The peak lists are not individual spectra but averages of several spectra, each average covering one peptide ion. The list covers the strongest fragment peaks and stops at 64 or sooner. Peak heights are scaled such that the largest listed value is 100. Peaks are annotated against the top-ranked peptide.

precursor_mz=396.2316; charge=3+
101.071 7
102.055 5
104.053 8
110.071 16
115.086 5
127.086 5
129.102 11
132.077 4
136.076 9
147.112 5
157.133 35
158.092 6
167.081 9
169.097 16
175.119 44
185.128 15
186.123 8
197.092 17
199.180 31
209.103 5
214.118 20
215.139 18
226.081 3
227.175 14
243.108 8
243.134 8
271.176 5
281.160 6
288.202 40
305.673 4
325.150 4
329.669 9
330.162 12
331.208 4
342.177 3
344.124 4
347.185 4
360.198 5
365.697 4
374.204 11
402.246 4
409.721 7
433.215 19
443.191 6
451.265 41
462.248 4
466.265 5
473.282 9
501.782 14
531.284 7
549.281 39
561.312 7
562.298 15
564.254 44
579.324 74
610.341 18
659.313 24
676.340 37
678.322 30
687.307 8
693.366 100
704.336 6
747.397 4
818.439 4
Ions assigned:
- imm H, 110.07
- a2, 157.13
- y1-NH3, 158.09
- y1, 175.12
- b2, 185.13
- y5²⁺, 305.67
- y3, 360.20
- y6²⁺, 374.20
- y7²⁺, 409.72
- y8²⁺, 466.27
- y4, 473.28
- y9²⁺, 501.78
- y5, 610.34
- y6, 747.40
- y7, 818.44
Best match: ALALAHHLANR
Confidence in the match: very strong, 99%
Modifications: none
Formula: C52H87N19O13
Calculated mass: 1185.6731 Da
Protein match: Probable dehydratase YbiW (ybiW, P75793)
Taxon: Escherichia coli
Order taken from the database: A1-L2, A9-N10

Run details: Sample source (organism): Escherichia coli. The method of fragmentation was HCD.